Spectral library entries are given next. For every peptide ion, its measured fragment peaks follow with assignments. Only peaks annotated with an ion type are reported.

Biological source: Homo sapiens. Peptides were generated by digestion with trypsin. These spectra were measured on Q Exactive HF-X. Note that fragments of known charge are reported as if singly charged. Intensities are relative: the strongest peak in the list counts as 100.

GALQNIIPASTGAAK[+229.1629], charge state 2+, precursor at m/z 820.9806
mz 101.071 intens 8 = a2
mz 141.102 intens 4 = internal-PA-CO
mz 169.097 intens 6 = internal-PA
mz 200.140 intens 10 = internal-NI-CO
mz 228.135 intens 14 = internal-NI
mz 230.171 intens 75 = intact tag
mz 242.150 intens 35 = b3
mz 243.109 intens 20 = internal-QN
mz 256.129 intens 5 = internal-PAS
mz 356.193 intens 29 = internal-LQN
mz 370.209 intens 5 = b4
mz 376.276 intens 42 = y1
mz 438.272 intens 4 = internal-NIIP
mz 447.314 intens 21 = y2
mz 467.226 intens 18 = b5-NH3
mz 469.278 intens 8 = internal-LQNI
mz 484.252 intens 6 = b5
mz 518.351 intens 8 = y3
mz 575.373 intens 16 = y4
mz 580.310 intens 12 = b6-NH3
mz 597.337 intens 10 = b6
mz 676.421 intens 11 = y5
mz 763.453 intens 16 = y6
mz 834.490 intens 6 = y7
mz 913.533 intens 5 = y8-H2O
mz 931.543 intens 100 = y8
mz 1044.627 intens 19 = y9
Reliability: 99%

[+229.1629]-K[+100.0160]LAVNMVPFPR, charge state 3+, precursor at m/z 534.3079
mz 104.053 intens 16 = imm. M
mz 112.087 intens 2 = imm. R-NH3
mz 120.081 intens 7 = imm. F
mz 158.093 intens 4 = y1-NH3
mz 175.119 intens 12 = y1
mz 214.119 intens 4 = internal-VN
mz 217.134 intens 11 = internal-PF-CO
mz 218.096 intens 2 = internal-NM-CO
mz 229.645 intens 2 = b1++
mz 230.171 intens 9 = intact tag
mz 245.129 intens 7 = internal-PF
mz 246.091 intens 3 = internal-NM
mz 255.146 intens 32 = y2-NH3
mz 272.173 intens 22 = y2
mz 345.160 intens 1 = internal-VNM
mz 402.215 intens 5 = y3-NH3
mz 419.240 intens 8 = y3
mz 430.287 intens 4 = a1
mz 458.282 intens 26 = b1
mz 499.267 intens 4 = y4-NH3
mz 516.294 intens 100 = y4
mz 543.371 intens 6 = a2
mz 553.356 intens 2 = b2-H2O
mz 571.367 intens 30 = b2
mz 614.408 intens 2 = a3
mz 615.363 intens 8 = y5
mz 624.394 intens 4 = b3-H2O
mz 642.404 intens 50 = b3
mz 713.477 intens 3 = a4
mz 741.472 intens 23 = b4
mz 746.406 intens 2 = y6
mz 827.520 intens 4 = a5
mz 855.516 intens 49 = b5
mz 860.448 intens 2 = y7
mz 986.558 intens 2 = b6
Reliability: 90%